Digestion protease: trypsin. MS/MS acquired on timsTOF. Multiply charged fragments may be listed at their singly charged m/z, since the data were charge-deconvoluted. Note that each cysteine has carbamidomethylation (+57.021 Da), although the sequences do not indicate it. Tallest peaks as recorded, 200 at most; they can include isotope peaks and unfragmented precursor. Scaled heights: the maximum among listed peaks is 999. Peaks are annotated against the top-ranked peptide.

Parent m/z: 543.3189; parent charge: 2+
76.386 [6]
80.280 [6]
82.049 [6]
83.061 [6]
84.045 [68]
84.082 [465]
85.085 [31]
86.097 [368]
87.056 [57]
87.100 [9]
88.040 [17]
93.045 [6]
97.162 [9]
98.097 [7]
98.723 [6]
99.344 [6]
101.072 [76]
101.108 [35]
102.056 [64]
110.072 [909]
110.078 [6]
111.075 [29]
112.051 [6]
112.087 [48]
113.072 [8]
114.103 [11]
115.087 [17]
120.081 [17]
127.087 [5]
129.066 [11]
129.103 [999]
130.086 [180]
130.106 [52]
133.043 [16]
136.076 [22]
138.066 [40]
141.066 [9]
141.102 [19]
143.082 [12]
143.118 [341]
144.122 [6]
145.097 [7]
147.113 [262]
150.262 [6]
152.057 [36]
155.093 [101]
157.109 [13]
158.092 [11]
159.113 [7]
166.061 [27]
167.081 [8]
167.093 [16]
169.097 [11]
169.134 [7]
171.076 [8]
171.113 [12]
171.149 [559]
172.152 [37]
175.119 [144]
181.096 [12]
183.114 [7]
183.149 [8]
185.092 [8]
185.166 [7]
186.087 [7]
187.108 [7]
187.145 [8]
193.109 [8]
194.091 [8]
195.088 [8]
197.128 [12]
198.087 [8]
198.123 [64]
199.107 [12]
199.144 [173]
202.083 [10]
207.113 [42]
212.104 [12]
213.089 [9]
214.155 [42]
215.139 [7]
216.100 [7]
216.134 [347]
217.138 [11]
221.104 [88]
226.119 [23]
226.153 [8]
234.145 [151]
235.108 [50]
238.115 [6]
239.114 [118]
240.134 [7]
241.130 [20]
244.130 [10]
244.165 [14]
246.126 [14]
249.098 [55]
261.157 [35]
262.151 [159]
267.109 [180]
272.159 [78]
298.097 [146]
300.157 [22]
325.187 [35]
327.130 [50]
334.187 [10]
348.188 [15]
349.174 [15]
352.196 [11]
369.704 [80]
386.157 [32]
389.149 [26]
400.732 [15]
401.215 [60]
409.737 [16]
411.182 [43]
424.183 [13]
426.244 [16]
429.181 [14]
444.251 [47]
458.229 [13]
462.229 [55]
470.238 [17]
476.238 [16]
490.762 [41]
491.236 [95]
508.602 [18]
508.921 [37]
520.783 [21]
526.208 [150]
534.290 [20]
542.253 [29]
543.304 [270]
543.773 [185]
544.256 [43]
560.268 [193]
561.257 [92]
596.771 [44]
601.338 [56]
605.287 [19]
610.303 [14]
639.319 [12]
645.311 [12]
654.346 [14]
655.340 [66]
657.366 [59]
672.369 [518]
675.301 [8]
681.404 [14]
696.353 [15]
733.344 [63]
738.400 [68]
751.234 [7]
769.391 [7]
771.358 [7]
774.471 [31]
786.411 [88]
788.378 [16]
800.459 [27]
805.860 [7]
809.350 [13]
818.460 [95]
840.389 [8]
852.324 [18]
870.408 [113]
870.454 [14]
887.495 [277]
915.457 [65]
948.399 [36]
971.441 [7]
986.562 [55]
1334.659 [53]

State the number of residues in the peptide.
10 residues in total.

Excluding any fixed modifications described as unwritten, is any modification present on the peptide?
No.

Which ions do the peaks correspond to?
147.113 y1 +K, 261.157 y2 +N, 348.188 y3 +S, 462.229 y4 +N, 672.369 y6 +PI, 800.459 y7 +K, 400.732 y7++, 887.495 y8 +S, 444.251 y8++, 986.562 y9 +V, 199.144 b2 +VV, 129.103 y1-H2O, 130.086 y1-NH3, 244.130 y2-NH3, 655.340 y6-NH3, 171.149 a2, 325.187 int(PIN), 84.082 Imm-K-NH3, 86.097 Imm-L/I, 87.056 Imm-N, 101.108 Imm-K, 85.085 Imm-K-NH3 iso1, 87.100 Imm-L/I iso1, 130.106 y1-H2O iso1, 172.152 a2 iso1

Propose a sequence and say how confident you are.
1. VVSKPINSNK, probability 99%

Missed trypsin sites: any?
Zero.